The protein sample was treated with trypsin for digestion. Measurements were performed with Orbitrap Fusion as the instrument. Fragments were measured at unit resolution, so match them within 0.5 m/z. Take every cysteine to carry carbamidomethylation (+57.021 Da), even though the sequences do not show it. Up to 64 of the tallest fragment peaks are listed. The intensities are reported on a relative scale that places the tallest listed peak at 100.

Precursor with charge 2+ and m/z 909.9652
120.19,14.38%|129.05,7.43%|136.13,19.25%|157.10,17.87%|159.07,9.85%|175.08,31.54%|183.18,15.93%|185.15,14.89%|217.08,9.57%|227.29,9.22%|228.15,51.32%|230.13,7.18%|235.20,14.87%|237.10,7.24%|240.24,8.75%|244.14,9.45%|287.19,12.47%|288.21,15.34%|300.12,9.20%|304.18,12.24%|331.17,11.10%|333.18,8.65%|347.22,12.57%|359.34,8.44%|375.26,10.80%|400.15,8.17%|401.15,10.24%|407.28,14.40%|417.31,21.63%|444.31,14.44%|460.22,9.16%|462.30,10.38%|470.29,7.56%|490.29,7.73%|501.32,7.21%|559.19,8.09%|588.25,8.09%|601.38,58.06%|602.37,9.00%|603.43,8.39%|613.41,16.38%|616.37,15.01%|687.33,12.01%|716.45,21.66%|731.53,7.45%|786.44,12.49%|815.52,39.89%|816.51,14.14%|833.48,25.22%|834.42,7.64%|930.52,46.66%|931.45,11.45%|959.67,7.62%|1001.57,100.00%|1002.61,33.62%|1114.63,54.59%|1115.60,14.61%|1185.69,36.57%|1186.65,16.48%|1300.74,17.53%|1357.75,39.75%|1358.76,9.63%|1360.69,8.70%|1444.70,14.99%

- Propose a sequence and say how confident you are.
  AGVFSGDALADVDALLER
Estimated confidence: secure, 99%

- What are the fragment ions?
  1001.57: y9, 601.38: y5, 1114.63: y10, 228.15: b3, 930.52: y8, 815.52: y7, 1357.75: y13, 1185.69: y11, 1002.61: y9 M+1, 175.08: y1, 716.45: y6, 417.31: y3, 157.10: y1-H2O, 1300.74: y12, 1186.65: y11 M+1, 616.37: b7-H2O, 1444.70: y14, 1115.60: y10 M+1, 444.31: b5-H2O, 120.19: Imm-F, 816.51: y7 M+1, 347.22: a4, 287.19: y2-NH3, 304.18: y2, 687.33: b8-H2O, 931.45: y8 M+1, 375.26: b4, 462.30: b5, 1358.76: y13 M+1, 602.37: y5 M+1, 129.05: b2, 501.32: b6-H2O

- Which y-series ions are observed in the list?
  y1, y2, y3, y5, y6, y7, y8, y9, y10, y11, y12, y13 and y14.

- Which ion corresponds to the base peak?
  The peak at m/z 1001.57 comes from y9, that is, the last 9 residues (ADVDALLER), charge 1+.

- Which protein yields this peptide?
  Carbamoyl phosphate synthase small chain (carA, I7G8A7), residues 139 to 156.